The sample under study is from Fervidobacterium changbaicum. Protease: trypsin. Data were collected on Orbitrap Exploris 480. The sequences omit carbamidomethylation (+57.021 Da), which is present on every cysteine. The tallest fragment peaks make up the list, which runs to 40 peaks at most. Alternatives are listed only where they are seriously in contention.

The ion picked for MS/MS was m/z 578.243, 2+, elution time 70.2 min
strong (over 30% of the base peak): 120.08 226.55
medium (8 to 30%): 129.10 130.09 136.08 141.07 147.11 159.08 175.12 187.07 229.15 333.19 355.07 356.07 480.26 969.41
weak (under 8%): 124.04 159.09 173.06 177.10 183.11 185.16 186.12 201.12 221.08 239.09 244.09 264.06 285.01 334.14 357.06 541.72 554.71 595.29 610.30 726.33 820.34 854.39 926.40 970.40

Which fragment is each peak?
147.11 [y1], 333.19 [y2], 480.26 [y3], 595.29 [y4], 726.33 [y5], 854.39 [y7], 969.41 [y8], 187.07 [b2], 129.10 [y1-18], 130.09 [y1-17], 159.08 [a2], 244.09 [internal-DGA], 120.08 [immonium F], 159.09 [immonium W]

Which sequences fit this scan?
GEDGAMDFWK (very strong, 99%)

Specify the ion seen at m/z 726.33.
m/z 726.33 is y5: the last 5 residues (MDFWK), charge 1+.

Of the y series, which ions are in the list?
y1, y2, y3, y4, y5, y7 and y8.